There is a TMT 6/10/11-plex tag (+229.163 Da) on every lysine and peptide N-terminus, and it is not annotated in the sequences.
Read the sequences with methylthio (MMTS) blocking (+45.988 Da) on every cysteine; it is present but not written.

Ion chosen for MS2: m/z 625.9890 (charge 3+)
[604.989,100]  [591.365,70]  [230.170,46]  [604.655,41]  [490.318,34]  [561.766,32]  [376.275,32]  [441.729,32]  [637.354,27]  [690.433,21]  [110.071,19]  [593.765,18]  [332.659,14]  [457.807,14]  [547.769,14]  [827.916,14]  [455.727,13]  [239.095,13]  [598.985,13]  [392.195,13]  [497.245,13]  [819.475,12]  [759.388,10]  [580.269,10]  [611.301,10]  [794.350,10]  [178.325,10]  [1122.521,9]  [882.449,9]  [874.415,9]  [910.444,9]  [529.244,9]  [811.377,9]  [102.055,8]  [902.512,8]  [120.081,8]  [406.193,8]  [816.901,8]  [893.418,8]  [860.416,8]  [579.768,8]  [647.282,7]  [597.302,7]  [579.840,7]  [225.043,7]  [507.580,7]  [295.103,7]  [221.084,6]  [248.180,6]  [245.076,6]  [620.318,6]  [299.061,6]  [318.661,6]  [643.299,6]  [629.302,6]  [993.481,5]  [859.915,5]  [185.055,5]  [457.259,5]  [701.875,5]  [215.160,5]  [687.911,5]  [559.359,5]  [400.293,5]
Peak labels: 376.275 y1; 490.318 y2; 591.365 y3; 690.433 y4; 819.475 y5; 332.659 b3++; 811.377 b4; 406.193 b4++; 910.444 b5; 455.727 b5++; 529.244 b6++; 593.765 b7++; 643.299 b8++; 902.512 y6-CH4SO; 647.282 b3-NH3; 794.350 b4-NH3; 893.418 b5-NH3; 993.481 b6-CH4SO; 1122.521 b7-CH4SO; 882.449 a5; 604.655 prec-CH4SO+++; 620.318 prec-NH3+++; 102.055 immonium E; 120.081 immonium F; 230.170 cleaved tag
First choice: RCEFVM(+15.99)EVTNK
Confidence: firm, 99%
Runners-up: none
Chemical formula: C74[13C]8H136N18[15N]2O23S3 | Theoretical neutral mass: 1874.9458 Da | Intensity explained: 47% | Backbone bonds with an ion: 8 of 10 | Species: Mus musculus

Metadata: The biological material was derived from Mus musculus. Sample details: strain: C57BL/6J; material: quadriceps muscle; extract: TiO2 phosphopeptide enrichment (acetyl-lysine flow-through); sex: female; mixed groups: young, aged, aged + Corylin, pooled reference. The peptides result from digestion with trypsin. Note that the instrument was Orbitrap Fusion Lumos.